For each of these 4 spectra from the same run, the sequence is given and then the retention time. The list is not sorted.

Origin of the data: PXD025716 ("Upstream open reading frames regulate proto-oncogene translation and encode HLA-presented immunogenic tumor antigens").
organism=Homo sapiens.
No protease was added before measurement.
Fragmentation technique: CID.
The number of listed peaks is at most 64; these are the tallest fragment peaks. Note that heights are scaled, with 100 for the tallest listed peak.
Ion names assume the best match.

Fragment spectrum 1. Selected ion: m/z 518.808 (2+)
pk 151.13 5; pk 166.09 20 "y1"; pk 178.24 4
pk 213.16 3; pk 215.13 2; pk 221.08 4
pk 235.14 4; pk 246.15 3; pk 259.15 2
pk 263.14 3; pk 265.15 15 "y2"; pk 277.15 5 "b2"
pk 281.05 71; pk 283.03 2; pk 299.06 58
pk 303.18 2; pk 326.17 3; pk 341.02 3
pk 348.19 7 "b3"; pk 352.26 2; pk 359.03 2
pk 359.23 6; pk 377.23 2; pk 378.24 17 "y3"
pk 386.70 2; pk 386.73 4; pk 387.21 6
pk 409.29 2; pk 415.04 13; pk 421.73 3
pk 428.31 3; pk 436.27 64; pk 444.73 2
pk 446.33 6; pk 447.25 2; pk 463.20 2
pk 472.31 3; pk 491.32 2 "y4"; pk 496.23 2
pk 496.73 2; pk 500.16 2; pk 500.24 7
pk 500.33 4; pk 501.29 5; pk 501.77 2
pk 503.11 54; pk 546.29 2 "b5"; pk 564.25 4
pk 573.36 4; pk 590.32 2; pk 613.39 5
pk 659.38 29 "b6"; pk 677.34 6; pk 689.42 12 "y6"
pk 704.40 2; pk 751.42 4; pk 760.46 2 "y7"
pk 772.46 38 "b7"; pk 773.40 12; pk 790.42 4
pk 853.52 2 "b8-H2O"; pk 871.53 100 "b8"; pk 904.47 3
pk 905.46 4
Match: IYAPTLLVF
Confidence in the match: 0.99
RT: 96.3 min

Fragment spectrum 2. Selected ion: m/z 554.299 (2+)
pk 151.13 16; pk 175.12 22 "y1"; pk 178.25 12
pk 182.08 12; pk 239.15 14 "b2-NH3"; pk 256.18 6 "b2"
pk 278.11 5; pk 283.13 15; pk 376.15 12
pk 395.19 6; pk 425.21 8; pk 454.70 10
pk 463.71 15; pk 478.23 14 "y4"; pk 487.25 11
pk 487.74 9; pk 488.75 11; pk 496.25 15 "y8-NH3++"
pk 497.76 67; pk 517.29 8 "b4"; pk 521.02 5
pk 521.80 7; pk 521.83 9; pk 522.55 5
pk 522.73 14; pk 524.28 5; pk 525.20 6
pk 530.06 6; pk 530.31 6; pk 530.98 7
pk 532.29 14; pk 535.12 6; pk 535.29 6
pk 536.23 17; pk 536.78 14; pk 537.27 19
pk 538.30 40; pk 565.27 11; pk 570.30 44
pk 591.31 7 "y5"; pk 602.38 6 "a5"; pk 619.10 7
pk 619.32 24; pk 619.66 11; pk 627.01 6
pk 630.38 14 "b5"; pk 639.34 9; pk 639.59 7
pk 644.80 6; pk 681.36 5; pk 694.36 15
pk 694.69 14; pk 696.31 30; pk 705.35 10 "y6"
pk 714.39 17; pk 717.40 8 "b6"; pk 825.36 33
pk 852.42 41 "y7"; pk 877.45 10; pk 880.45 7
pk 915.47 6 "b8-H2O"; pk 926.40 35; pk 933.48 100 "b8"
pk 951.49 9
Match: VRFNISTDR
Confidence in the match: 0.99
RT: 29.5 min

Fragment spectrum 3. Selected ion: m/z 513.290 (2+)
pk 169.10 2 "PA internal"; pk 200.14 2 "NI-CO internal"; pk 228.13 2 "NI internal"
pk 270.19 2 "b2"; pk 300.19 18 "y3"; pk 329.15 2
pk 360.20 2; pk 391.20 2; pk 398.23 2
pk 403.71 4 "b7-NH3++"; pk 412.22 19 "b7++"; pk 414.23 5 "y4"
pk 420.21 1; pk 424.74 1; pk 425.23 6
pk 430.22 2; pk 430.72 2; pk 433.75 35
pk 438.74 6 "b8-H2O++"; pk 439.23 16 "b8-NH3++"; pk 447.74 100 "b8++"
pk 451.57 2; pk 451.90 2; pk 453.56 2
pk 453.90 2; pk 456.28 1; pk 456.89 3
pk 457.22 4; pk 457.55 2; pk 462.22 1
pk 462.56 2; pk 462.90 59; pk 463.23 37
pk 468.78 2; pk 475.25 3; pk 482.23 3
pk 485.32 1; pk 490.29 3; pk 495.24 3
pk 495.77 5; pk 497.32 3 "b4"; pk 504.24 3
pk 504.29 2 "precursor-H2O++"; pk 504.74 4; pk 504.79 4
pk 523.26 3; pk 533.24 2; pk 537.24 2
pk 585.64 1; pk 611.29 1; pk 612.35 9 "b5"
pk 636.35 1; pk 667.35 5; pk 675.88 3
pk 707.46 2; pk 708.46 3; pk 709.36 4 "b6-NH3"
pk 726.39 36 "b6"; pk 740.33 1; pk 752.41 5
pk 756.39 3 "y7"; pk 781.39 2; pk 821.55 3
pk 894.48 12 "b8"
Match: LRNIDNPAL
Confidence in the match: 0.99
RT: 38.1 min

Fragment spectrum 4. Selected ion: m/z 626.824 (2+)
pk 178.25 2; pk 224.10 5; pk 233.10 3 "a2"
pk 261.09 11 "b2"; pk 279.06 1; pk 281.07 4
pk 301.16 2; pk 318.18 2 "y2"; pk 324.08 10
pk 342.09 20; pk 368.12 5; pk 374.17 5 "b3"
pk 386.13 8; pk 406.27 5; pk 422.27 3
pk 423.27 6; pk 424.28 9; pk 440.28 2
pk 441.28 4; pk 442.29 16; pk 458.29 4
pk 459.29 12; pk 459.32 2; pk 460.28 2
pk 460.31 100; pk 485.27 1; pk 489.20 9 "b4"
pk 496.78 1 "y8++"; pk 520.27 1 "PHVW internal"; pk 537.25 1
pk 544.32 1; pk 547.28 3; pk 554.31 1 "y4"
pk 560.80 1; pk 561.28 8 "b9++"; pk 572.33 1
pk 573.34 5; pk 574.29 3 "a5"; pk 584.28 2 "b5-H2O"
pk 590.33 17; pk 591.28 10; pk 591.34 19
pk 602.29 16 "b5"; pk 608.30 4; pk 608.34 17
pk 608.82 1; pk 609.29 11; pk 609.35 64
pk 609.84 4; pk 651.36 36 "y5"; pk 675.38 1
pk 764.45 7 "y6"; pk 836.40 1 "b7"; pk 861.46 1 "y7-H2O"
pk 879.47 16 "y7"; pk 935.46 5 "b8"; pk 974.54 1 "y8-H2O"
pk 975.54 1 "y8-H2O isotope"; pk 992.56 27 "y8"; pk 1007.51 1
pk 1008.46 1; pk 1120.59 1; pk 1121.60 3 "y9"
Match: MEIDIPHVWL
Confidence in the match: 0.99
RT: 87.4 min